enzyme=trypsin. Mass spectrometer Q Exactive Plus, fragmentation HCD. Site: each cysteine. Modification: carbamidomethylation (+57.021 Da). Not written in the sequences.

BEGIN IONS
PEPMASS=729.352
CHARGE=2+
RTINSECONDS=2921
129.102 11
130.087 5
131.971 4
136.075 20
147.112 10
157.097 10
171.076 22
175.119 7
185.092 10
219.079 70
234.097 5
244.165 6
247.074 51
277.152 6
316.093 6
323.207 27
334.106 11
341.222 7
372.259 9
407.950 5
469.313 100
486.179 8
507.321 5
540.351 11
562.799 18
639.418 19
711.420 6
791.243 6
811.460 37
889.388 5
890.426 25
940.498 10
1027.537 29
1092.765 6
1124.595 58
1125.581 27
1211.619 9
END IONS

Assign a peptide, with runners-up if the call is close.
DMSPSEGDVAPPKK
Certainty: 99%

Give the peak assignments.
147.112 y1, 372.259 y3, 469.313 y4, 540.351 y5, 639.418 y6, 811.460 y8, 940.498 y9, 1027.537 y10, 1124.595 y11, 562.799 y11(2+), 1211.619 y12, 247.074 b2, 334.106 b3, 129.102 y1-H2O, 130.087 y1-NH3, 316.093 b3-H2O, 219.079 a2, 157.097 internal-SP-CO, 185.092 internal-SP, 323.207 internal-PPK, 486.179 internal-PSEGD

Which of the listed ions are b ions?
b2 and b3.

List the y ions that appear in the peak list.
y1, y3, y4, y5, y6, y8, y9, y10, y11 and y12.

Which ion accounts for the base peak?
The identity of the m/z 469.313 peak is y4: the last 4 residues (PPKK), charge 1+.